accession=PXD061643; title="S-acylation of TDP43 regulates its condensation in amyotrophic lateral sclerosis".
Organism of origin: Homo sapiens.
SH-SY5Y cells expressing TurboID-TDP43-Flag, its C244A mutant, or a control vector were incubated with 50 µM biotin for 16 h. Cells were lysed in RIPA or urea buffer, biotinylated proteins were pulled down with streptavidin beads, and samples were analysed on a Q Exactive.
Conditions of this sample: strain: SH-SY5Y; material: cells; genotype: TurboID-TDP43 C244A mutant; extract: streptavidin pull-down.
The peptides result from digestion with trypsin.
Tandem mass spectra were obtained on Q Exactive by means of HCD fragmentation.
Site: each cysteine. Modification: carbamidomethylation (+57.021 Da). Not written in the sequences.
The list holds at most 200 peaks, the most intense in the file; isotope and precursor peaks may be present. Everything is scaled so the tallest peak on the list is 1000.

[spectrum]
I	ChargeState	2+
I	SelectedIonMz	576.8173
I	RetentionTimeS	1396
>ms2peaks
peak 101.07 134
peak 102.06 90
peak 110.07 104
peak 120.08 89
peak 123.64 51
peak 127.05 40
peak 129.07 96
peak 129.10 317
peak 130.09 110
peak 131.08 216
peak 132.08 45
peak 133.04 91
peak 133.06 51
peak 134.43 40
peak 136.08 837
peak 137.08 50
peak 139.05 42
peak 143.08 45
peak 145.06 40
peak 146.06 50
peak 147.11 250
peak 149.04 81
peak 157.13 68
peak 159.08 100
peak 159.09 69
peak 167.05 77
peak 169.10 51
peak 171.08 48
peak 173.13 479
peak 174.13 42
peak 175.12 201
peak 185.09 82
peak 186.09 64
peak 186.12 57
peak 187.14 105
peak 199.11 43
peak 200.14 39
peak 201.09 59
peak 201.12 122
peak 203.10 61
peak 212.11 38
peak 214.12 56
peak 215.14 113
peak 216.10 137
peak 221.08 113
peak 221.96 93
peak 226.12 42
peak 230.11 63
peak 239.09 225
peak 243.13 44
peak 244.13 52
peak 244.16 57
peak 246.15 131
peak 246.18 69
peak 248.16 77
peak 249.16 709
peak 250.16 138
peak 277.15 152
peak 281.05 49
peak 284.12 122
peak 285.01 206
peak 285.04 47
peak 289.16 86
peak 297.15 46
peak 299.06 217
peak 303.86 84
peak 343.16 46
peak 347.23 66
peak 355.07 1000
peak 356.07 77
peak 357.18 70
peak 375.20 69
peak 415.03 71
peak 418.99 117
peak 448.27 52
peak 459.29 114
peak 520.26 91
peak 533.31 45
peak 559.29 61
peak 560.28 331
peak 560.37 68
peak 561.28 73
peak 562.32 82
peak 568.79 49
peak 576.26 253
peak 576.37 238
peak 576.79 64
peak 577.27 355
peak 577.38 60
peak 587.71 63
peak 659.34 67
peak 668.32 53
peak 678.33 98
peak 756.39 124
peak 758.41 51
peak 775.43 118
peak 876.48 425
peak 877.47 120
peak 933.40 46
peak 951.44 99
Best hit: YLTNVNTTVK - high, 95%
Mods: none
Molecular formula: C51H85N13O17
Theoretical neutral mass: 1151.6186 Da
Mass error: +1.2 ppm
Matched intensity: 28%
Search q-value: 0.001
Protein: Cohesin subunit SA-2 (STAG2, Q8N3U4)
Protein positions: 775-784
Species: Homo sapiens
Identified fragments: 136.08 Imm-Y; 249.16 a(2); 876.48 y(8); 129.10 y(1)-18; 147.11 y(1); 277.15 b(2); 250.16 a(2) 13C; 877.47 y(8) 13C; 775.43 y(7); 130.09 y(1)-17; 562.32 y(5); 246.18 y(2); 347.23 y(3); 448.27 y(4); 137.08 Imm-Y 13C